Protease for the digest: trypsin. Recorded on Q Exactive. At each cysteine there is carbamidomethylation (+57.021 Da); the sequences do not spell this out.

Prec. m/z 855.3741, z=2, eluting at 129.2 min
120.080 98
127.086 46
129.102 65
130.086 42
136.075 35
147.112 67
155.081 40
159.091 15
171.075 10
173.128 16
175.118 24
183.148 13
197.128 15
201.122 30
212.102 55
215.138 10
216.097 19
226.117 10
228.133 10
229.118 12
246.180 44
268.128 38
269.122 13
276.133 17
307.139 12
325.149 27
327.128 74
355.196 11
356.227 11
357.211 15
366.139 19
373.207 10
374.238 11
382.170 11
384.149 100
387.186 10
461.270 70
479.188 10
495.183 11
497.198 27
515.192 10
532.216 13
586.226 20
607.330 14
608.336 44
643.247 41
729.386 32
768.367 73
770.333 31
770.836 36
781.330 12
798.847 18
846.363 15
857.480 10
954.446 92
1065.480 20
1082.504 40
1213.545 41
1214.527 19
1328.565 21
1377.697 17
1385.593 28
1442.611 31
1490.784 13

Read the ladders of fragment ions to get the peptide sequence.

Precursor m/z = 855.3741, charge = 2+, neutral mass = 1708.734 Da.

Take water plus a proton (19.018) as the start and read the y series from the C-terminus:
y1 147.112: +128.094 = K
y2 246.180: +99.068 = V
y3 374.238: +128.058 = Q
y4 461.270: +87.032 = S
y5 608.336: +147.066 = F
y6 768.367: +160.031 = C(+57.02)
y7 954.446: +186.079 = W
y8 1082.504: +128.058 = Q
y9 1213.545: +131.041 = M
y10 1328.565: +115.020 = D
y11 1385.593: +57.028 = G
y12 1442.611: +57.018 = G
MH+ - last y ion: 267.13 = a gap (residues unknown)

b fragments, read from the N-terminus, starting with one proton (1.007):
b(n) 171.075: +170.068 = a gap (residues unknown)
b(n) 268.128: +97.053 = P
b(n) 325.149: +57.021 = G
b(n) 382.170: +57.021 = G
b(n) 497.198: +115.028 = D

Together the steps give [170.068 Da]PGGDMQWCFSQVK, with each open stretch written as its mass.

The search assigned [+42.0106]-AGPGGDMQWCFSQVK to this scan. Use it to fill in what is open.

Gap 170.068 -> [+42.0106]-AG (170.069)
Calculated mass 1708.734 Da; observed 1708.734 Da.

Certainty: high, 99%
Peak identities: {"y(1)": 147.11, "y(2)": 246.18, "y(3)": 374.24, "y(4)": 461.27, "y(5)": 608.34, "y(6)": 768.37, "y(7)": 954.45, "y(8)": 1082.50, "y(9)": 1213.55, "y(10)": 1328.57, "y(11)": 1385.59, "y(12)": 1442.61, "y(13)^2": 770.33, "y(14)^2": 798.85, "b(2)": 171.08, "b(3)": 268.13, "b(4)": 325.15, "b(5)": 382.17, "b(6)": 497.20, "y(1)-H2O": 129.10, "y(1)-NH3": 130.09, "y(3)-H2O": 356.23, "y(3)-NH3": 357.21, "y(8)-NH3": 1065.48, "b(4)-H2O": 307.14, "b(6)-H2O": 479.19, "parent-H2O^2": 846.36, "internal GP-CO": 127.09, "internal GP": 155.08, "internal GPG": 212.10, "internal SQ": 216.10, "internal QV": 228.13, "internal GPGG": 269.12, "internal PGGD": 327.13, "internal PGGDMQ": 586.23, "immonium F": 120.08, "immonium W": 159.09, "y(13)^2+i": 770.84}